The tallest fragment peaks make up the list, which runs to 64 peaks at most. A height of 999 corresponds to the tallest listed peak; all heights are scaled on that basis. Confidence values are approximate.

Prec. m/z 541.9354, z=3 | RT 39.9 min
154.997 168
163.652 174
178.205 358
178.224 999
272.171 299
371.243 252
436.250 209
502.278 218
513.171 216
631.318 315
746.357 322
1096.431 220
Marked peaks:
  272.171 y2
  371.243 y3
  502.278 y4
  631.318 y5
  746.357 y6
Best match: LGHAEQK[+114.0429]DEMVPR 90%
Matched intensity: 37%
Cleavages seen: 5 of 12
From protein: Protein RCC2 (RCC2, Q9P258)
Protein positions: 362-374
Organism: Homo sapiens
Neutral mass: 1622.784 Da
Order not fixed by the main ion series: L1-K7, P12-R13

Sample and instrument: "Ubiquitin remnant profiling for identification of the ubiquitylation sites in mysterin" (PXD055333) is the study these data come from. The material is from Homo sapiens. Sample details: strain: HEK293T; material: cells; extract: K-ε-GG ubiquitin remnant peptide enrichment. Protein cleavage by trypsin. Fragmentation: HCD; instrument: Orbitrap Fusion Lumos.